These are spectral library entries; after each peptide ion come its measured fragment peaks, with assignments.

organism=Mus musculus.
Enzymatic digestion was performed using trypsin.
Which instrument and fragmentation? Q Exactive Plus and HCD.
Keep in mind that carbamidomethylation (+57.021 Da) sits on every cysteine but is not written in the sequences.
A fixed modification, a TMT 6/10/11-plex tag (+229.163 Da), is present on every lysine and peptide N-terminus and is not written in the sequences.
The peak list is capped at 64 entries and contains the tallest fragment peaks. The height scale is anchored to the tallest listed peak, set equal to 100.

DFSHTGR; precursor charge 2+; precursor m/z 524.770
* Mz = 110.0711 intensity = 72.5 assignment = imm H
* Mz = 112.0867 intensity = 12.7 assignment = imm R-NH3
* Mz = 113.0707 intensity = 11.5
* Mz = 115.0863 intensity = 12.2
* Mz = 116.0704 intensity = 7.2
* Mz = 158.0916 intensity = 20.1 assignment = y1-NH3+
* Mz = 164.9196 intensity = 8.7
* Mz = 172.1070 intensity = 8.4
* Mz = 173.1486 intensity = 6.3
* Mz = 175.1181 intensity = 56.4 assignment = y1+
* Mz = 176.1586 intensity = 15.8
* Mz = 186.1517 intensity = 5.9
* Mz = 188.1588 intensity = 11.7
* Mz = 215.1127 intensity = 7.0 assignment = y2-NH3+
* Mz = 225.0968 intensity = 9.1 assignment = int. SH
* Mz = 230.1689 intensity = 100.0 assignment = cleaved tag
* Mz = 232.1391 intensity = 12.8 assignment = y2+
* Mz = 239.1125 intensity = 8.3 assignment = int. HT
* Mz = 248.1793 intensity = 17.8
* Mz = 263.1900 intensity = 7.3
* Mz = 273.2109 intensity = 15.7
* Mz = 299.1437 intensity = 9.2
* Mz = 307.6565 intensity = 20.5
* Mz = 316.1711 intensity = 14.0
* Mz = 333.1859 intensity = 11.3 assignment = y3+
* Mz = 344.6825 intensity = 28.1
* Mz = 345.1962 intensity = 42.0 assignment = b1+
* Mz = 349.6746 intensity = 11.5 assignment = b4-H2O++
* Mz = 358.6798 intensity = 19.6 assignment = b4++
* Mz = 376.2735 intensity = 19.8
* Mz = 386.2008 intensity = 12.8
* Mz = 387.1899 intensity = 6.2
* Mz = 395.2067 intensity = 6.5
* Mz = 400.1980 intensity = 10.4 assignment = b5-H2O++
* Mz = 409.2033 intensity = 15.1 assignment = b5++
* Mz = 414.7102 intensity = 5.6
* Mz = 428.7100 intensity = 8.7 assignment = b6-H2O++
* Mz = 431.2435 intensity = 11.6
* Mz = 453.2169 intensity = 5.9 assignment = y4-NH3+
* Mz = 459.3094 intensity = 14.4
* Mz = 464.2684 intensity = 10.8 assignment = a2+
* Mz = 470.2432 intensity = 6.9 assignment = y4+
* Mz = 485.7489 intensity = 13.4
* Mz = 492.2629 intensity = 19.8 assignment = b2+
* Mz = 494.7534 intensity = 10.4
* Mz = 502.7557 intensity = 10.7
* Mz = 515.7648 intensity = 16.2 assignment = prec-H2O++
* Mz = 516.2600 intensity = 10.1 assignment = prec-NH3++
* Mz = 530.3468 intensity = 19.3
* Mz = 545.2855 intensity = 16.1
* Mz = 551.3000 intensity = 11.1 assignment = a3+
* Mz = 557.2766 intensity = 10.8 assignment = y5+
* Mz = 561.2836 intensity = 9.0 assignment = b3-H2O+
* Mz = 579.2942 intensity = 49.3 assignment = b3+
* Mz = 594.3459 intensity = 6.0
* Mz = 614.3070 intensity = 11.1
* Mz = 632.3173 intensity = 12.7
* Mz = 641.3771 intensity = 6.6
* Mz = 688.3599 intensity = 15.3 assignment = a4+
* Mz = 704.3430 intensity = 54.0 assignment = y6+
* Mz = 716.3529 intensity = 16.5 assignment = b4+
* Mz = 819.3699 intensity = 8.5
* Mz = 890.4074 intensity = 14.6
* Mz = 891.3986 intensity = 28.0
Reliability: 99%

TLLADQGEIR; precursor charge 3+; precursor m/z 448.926
* Mz = 101.0712 intensity = 10.8 assignment = imm Q
* Mz = 101.1004 intensity = 4.2
* Mz = 102.0552 intensity = 5.1 assignment = imm E
* Mz = 109.0761 intensity = 8.6
* Mz = 110.0713 intensity = 10.3
* Mz = 112.0870 intensity = 3.4 assignment = imm R-NH3
* Mz = 120.0807 intensity = 8.9
* Mz = 133.0604 intensity = 12.7
* Mz = 136.0754 intensity = 57.1
* Mz = 141.0654 intensity = 6.3
* Mz = 143.1085 intensity = 5.9
* Mz = 144.1057 intensity = 58.2
* Mz = 156.1130 intensity = 5.4
* Mz = 158.0920 intensity = 8.1 assignment = y1-NH3+
* Mz = 159.0762 intensity = 3.9 assignment = int. AD-CO
* Mz = 173.1490 intensity = 4.1
* Mz = 175.1185 intensity = 39.0 assignment = y1+
* Mz = 176.1594 intensity = 4.7
* Mz = 187.0709 intensity = 14.2 assignment = int. AD
* Mz = 207.1122 intensity = 4.6
* Mz = 226.0816 intensity = 4.0
* Mz = 230.1695 intensity = 34.4 assignment = cleaved tag
* Mz = 235.1071 intensity = 3.7
* Mz = 244.0921 intensity = 7.3 assignment = int. DQ
* Mz = 244.1852 intensity = 3.5
* Mz = 245.1806 intensity = 6.9
* Mz = 246.1646 intensity = 12.0
* Mz = 246.6193 intensity = 5.4
* Mz = 247.1963 intensity = 3.5
* Mz = 248.1800 intensity = 8.3
* Mz = 256.1488 intensity = 3.5
* Mz = 271.1753 intensity = 9.9 assignment = y2-NH3+
* Mz = 273.1488 intensity = 6.2
* Mz = 282.1541 intensity = 22.8
* Mz = 288.2021 intensity = 42.8 assignment = y2+
* Mz = 292.6601 intensity = 9.7 assignment = y5-H2O++
* Mz = 303.2220 intensity = 6.1 assignment = a1+
* Mz = 331.2168 intensity = 43.5 assignment = b1+
* Mz = 345.1962 intensity = 21.4
* Mz = 353.6642 intensity = 6.8
* Mz = 376.2751 intensity = 9.9
* Mz = 395.1836 intensity = 3.7
* Mz = 399.2335 intensity = 3.9 assignment = y3-H2O+
* Mz = 400.2381 intensity = 8.7
* Mz = 416.3053 intensity = 14.3 assignment = a2+
* Mz = 426.2898 intensity = 6.2 assignment = b2-H2O+
* Mz = 428.2313 intensity = 7.6
* Mz = 431.1877 intensity = 15.1
* Mz = 433.2968 intensity = 5.3
* Mz = 444.3006 intensity = 100.0 assignment = b2+
* Mz = 474.2656 intensity = 33.7 assignment = y4+
* Mz = 492.2312 intensity = 29.4
* Mz = 529.3898 intensity = 7.5 assignment = a3+
* Mz = 557.3845 intensity = 55.3 assignment = b3+
* Mz = 563.3017 intensity = 3.4
* Mz = 585.2980 intensity = 17.7 assignment = y5-NH3+
* Mz = 602.3234 intensity = 17.8 assignment = y5+
* Mz = 627.2998 intensity = 5.6
* Mz = 628.4208 intensity = 19.0 assignment = b4+
* Mz = 655.2941 intensity = 4.3
* Mz = 706.3235 intensity = 8.0
* Mz = 717.3502 intensity = 9.3 assignment = y6+
* Mz = 743.4465 intensity = 9.7 assignment = b5+
* Mz = 753.3495 intensity = 3.6
Reliability: 99%